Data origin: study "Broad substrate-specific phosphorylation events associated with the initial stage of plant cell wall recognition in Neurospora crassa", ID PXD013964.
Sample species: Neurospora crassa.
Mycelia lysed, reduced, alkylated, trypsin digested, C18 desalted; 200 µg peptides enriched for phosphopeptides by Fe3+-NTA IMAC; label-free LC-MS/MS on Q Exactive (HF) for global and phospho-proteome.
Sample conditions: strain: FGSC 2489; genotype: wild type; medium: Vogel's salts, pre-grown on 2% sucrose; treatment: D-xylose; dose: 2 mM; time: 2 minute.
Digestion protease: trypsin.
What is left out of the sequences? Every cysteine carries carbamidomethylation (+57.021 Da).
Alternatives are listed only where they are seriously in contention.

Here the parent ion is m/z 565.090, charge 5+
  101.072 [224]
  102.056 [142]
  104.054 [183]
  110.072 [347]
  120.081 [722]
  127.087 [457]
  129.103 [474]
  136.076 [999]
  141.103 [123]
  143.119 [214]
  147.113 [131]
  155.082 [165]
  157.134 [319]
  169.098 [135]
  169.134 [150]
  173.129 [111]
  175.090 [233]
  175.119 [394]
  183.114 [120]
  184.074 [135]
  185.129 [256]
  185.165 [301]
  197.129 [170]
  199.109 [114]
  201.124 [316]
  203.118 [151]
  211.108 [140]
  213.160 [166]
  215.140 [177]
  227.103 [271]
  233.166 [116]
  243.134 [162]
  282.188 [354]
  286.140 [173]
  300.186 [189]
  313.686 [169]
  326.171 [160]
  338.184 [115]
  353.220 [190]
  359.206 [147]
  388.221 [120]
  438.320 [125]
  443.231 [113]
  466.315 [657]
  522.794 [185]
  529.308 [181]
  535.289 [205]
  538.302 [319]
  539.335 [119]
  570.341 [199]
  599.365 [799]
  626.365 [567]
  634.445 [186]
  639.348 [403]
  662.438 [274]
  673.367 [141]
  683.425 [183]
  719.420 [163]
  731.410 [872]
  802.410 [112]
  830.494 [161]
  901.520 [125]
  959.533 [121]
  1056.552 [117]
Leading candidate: IRPVPVQALFMDCTHDNEVPAQKR (prob. 0.90)
Calculated mass: 2820.4163 Da
Intensity explained: 33%
Cleavages seen: 6 of 23
Source protein: Glycogen debranching enzyme (NCU00743, Q7SED5)
Taxon: Neurospora crassa
Measured neutral mass: 2820.414 Da
Order not fixed by the main ion series: I1-V4, Q7-H15, D16-V19, P20-K23
Explained peaks:
101.07: imm. Q
102.06: imm. E
104.05: imm. M
110.07: imm. H
120.08: imm. F
127.09: b2-NH3++
175.12: y1+
282.19: b5++
300.19: y5++
326.17: internal EVP
438.32: a4+
466.32: b4+
599.37: y5+
634.45: a6+
662.44: b6+
1056.55: y9+